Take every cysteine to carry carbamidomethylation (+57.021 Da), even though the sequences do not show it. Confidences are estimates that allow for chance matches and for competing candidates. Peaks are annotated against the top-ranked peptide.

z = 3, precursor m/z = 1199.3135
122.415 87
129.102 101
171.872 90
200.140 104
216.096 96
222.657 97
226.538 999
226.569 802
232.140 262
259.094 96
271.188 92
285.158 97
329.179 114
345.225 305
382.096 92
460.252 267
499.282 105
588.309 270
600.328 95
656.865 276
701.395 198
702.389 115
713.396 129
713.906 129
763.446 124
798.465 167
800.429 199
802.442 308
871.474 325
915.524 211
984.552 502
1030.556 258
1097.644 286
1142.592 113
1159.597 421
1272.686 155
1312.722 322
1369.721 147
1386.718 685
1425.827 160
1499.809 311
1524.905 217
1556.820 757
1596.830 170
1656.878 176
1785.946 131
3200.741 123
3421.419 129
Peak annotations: {"232.140": "y2 +GR", "345.225": "y3 +L", "460.252": "y4 +D", "588.309": "y5 +Q", "701.395": "y6 +L", "802.442": "y7 +T", "915.524": "y8 +L", "1030.556": "y9 +D", "1159.597": "y10 +E", "1272.686": "y11 +L", "1386.718": "y12 +N", "1499.809": "y13 +I", "1556.820": "y14 +G", "1142.592": "y21++", "200.140": "b2 +KA", "800.429": "b7", "871.474": "b8 +A", "984.552": "b9 +I", "1097.644": "b10 +L", "1312.722": "b13 +TGG", "656.865": "b13++", "1425.827": "b14 +I", "713.396": "b14++", "1524.905": "b15 +V", "798.465": "b16++ +A", "1369.721": "y12-NH3", "216.096": "internal TGG", "259.094": "internal EE", "285.158": "internal GIN"}
Rank 1: KAMLQDIAILTGGIVASEEVGINLEDLTLQDLGR
Confidence: very high, 99%
Other possibilities: -
PTMs: none
Monoisotopic mass: 3594.9179 Da
Explained intensity: 67%
Cleavages seen: 22 of 33
Source protein: Chaperonin GroEL (groL, A0ABX5QTC8)
Location: 284-317
Species: Fervidobacterium changbaicum

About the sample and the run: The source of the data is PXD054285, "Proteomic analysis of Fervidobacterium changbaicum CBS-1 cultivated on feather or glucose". The origin of the sample is Fervidobacterium changbaicum. Conditions of this sample: strain: CBS-1; genome: CP026721. The proteins were cleaved with trypsin. Mass spectrometer used: Orbitrap Exploris 480.